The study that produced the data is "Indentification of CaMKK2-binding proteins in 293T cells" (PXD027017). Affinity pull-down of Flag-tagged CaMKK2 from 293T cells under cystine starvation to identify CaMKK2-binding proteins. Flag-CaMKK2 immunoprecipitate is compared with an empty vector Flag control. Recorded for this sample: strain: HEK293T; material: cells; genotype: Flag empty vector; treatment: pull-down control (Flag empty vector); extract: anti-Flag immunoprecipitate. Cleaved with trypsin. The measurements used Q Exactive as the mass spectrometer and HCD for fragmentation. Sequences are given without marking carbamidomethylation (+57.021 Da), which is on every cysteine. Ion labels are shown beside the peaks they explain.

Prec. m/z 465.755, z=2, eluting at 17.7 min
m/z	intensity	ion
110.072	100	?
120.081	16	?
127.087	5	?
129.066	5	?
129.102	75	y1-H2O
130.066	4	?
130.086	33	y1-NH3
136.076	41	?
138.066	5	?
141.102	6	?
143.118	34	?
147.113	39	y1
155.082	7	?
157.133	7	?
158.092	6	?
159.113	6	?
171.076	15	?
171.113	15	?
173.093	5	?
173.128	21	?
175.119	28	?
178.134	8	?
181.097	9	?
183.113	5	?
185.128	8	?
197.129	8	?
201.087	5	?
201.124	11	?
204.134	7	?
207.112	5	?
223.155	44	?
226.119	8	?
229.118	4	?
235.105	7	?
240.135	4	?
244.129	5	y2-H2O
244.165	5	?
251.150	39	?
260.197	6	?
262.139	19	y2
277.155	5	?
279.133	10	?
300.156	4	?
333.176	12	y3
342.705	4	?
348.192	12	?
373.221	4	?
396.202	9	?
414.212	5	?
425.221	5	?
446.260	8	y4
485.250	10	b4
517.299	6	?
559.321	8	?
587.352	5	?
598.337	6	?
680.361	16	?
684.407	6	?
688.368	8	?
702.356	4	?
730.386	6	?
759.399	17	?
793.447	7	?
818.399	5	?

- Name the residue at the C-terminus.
  Lysine, i.e. K.

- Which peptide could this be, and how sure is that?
  - QARELADK	90%